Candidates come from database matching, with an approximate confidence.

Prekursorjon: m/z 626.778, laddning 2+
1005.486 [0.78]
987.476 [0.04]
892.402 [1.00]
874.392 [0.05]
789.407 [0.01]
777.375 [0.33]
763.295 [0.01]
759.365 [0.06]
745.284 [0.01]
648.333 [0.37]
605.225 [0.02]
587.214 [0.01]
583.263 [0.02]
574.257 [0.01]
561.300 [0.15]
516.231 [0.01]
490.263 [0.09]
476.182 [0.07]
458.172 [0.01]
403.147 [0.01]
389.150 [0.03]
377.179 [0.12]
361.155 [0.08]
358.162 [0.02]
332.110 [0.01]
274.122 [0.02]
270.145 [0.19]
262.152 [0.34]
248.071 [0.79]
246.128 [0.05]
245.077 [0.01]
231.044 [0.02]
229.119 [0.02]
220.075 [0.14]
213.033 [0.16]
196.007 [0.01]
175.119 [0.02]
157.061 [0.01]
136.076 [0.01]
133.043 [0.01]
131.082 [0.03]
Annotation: 175.119 (y1 +R); 262.152 (y2 +S); 377.179 (y3 +D); 490.263 (y4 +I); 561.300 (y5 +A); 648.333 (y6 +S); 777.375 (y7 +E); 892.402 (y8 +N(deam)); 1005.486 (y9 +I); 583.263 (y10(2+) +C(cam)); 248.071 (b2 +SC(cam)); 361.155 (b3 +I); 476.182 (b4 +N(deam)); 605.225 (b5 +E); 763.295 (b7 +SA); 759.365 (y7-H2O); 874.392 (y8-H2O); 987.476 (y9-H2O); 574.257 (y10-H2O(2+)); 458.172 (b4-H2O); 587.214 (b5-H2O); 745.284 (b7-H2O); 220.075 (a2); 229.119 (internal IN(deam)); 245.077 (internal N(deam)E); 246.128 (internal C(cam)I-CO); 274.122 (internal C(cam)I); 332.110 (internal N(deam)ES); 358.162 (internal IN(deam)E); 389.150 (internal C(cam)IN(deam)); 403.147 (internal N(deam)ESA); 133.043 (immonium C(cam))
Peptide call: SC(cam)IN(deam)ESAIDSR
Est. probability: 99%
Chemical formula: C48H81N15O22S; Calculated monoisotopic mass: 1251.5401 Da; Intensity explained: 91%; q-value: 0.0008; Protein's organism: Homo sapiens; Order taken from the database: none

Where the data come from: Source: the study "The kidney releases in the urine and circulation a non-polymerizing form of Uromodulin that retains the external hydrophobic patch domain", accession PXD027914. Sample: Homo sapiens. Experimental condition: method: Orbitrap Fusion Lumos, trypsin digest, EThcD. Peptides were produced with trypsin as the protease. Fragmented by HCD.